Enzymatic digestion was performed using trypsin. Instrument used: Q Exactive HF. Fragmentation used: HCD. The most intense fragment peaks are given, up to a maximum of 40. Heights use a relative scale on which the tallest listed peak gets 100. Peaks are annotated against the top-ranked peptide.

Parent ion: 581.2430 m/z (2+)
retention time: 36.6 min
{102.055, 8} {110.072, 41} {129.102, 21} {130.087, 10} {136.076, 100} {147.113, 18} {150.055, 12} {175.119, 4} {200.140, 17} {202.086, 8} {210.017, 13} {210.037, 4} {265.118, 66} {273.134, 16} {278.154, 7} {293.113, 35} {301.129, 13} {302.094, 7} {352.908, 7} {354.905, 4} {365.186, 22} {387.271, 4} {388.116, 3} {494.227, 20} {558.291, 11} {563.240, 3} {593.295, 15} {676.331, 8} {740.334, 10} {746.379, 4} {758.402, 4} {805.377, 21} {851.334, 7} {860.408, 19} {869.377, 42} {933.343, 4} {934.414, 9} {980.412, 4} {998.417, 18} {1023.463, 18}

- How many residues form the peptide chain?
  It has 9 residues.

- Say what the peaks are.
  y1 +K = 147.113, y2 +M = 278.154, y3 +S = 365.186, y4 +E = 494.227, y5 +V = 593.295, y6 +M[+15.9949] = 740.334, y7 +E = 869.377, y8 +E = 998.417, b2 +YE = 293.113, y1-H2O = 129.102, y1-NH3 = 130.087, y6-CH4SO = 676.331, y7-CH4SO = 805.377, y8-CH4SO = 934.414, y8-H2O = 980.412, a2 = 265.118, imm E = 102.055, imm Y = 136.076

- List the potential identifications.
  * YEEM[+15.9949]VESMK, 99%